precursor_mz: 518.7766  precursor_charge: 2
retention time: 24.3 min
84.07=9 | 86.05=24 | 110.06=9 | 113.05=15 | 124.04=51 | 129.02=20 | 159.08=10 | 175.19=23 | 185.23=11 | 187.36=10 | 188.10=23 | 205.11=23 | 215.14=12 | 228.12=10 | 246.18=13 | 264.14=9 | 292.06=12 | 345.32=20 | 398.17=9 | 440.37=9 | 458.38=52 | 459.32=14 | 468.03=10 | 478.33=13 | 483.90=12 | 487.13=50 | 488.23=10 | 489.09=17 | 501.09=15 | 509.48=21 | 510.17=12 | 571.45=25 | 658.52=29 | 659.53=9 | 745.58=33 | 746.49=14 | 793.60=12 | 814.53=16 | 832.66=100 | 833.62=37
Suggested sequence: GM(ox)SSSLLVAR
Confidence: tentative
Competing matches: GM(ox)SSSILVAR (tentative)
Leucine and isoleucine cannot be told apart here.
Observed mass: 1035.539 Da
Ions assigned under the best match: 86.05 is imm. L/I, 175.19 is y1, 205.11 is b2, 228.12 is y2-H2O, 246.18 is y2, 264.14 is a3, 292.06 is b3, 345.32 is y3, 440.37 is y4-H2O, 458.38 is y4, 459.32 is y4 M+1, 571.45 is y5, 658.52 is y6, 659.53 is y6 M+1, 745.58 is y7, 746.49 is y7 M+1, 814.53 is y8-H2O, 832.66 is y8, 833.62 is y8 M+1

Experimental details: Sample source (organism): Toxoplasma gondii. Digestion protease: trypsin. Spectra were acquired on Orbitrap Eclipse. Low-resolution MS/MS; allow 0.5 m/z on fragment masses.